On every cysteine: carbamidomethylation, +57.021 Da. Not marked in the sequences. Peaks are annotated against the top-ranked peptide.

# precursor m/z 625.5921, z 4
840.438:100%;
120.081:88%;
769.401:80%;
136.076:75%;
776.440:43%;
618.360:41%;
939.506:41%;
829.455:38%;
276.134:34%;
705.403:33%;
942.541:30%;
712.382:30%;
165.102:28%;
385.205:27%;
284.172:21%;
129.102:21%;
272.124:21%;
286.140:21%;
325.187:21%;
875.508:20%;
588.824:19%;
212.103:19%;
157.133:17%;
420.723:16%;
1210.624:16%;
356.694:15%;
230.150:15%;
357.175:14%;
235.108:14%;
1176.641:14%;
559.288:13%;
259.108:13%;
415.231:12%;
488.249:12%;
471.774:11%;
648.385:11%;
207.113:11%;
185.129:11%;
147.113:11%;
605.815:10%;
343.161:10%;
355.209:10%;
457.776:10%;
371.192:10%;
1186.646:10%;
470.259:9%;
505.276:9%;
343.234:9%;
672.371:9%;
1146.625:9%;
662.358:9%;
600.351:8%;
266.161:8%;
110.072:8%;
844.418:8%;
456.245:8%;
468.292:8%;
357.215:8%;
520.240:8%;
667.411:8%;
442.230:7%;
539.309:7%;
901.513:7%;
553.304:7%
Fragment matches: imm. H (110.072), imm. F (120.081), y1-H2O (129.102), imm. Y (136.076), y1 (147.113), internal AI-CO (157.133), internal AI (185.129), internal YA-CO (207.113), internal PN (212.103), internal TK (230.150), internal YA (235.108), b2-NH3 (259.108), y2-H2O (266.161), internal GDV (272.124), b2 (276.134), y2 (284.172), internal IGD (286.140), internal IPN (325.187), internal TKI (343.234), y3 (355.209), y6^2+ (356.694), internal AIGD (357.175), internal GDVV (371.192), y7^2+ (385.205), b7^2+ (415.231), y8^2+ (420.723), y4 (468.292), y9^2+ (470.259), b8^2+ (471.774), b4-NH3 (488.249), b4 (505.276), b9^2+ (553.304), internal PNIYA (559.288), b10^2+ (588.824), b5-H2O (600.351), y12^2+ (605.815), b5 (618.360), y6-CH4SO (648.385), y13^2+ (662.358), internal PNIYAI (672.371), y7-CH4SO (705.403), y6 (712.382), y7 (769.401), y8-CH4SO (776.440), b7 (829.455), y8 (840.438), y9-CH4SO (875.508), y9 (939.506), b8 (942.541), y12-CH4SO (1146.625), b10 (1176.641), y12 (1210.624)
Top hit: FQTKIPNIYAIGDVVAGPM[Oxidation]LAHK
How sure: high
Mass error: +1.5 ppm
Matched intensity: 91%
Cleavages seen: 16 of 22
Organism: Homo sapiens

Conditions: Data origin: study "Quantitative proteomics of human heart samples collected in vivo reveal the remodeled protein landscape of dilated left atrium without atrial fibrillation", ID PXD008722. The sample is from Homo sapiens. Sample details: material: right atrium biopsy; clinical group: mitral valve regurgitation; fraction: 6. Protease: trypsin. Mass spectrometer: Q Exactive. Fragmentation method: HCD.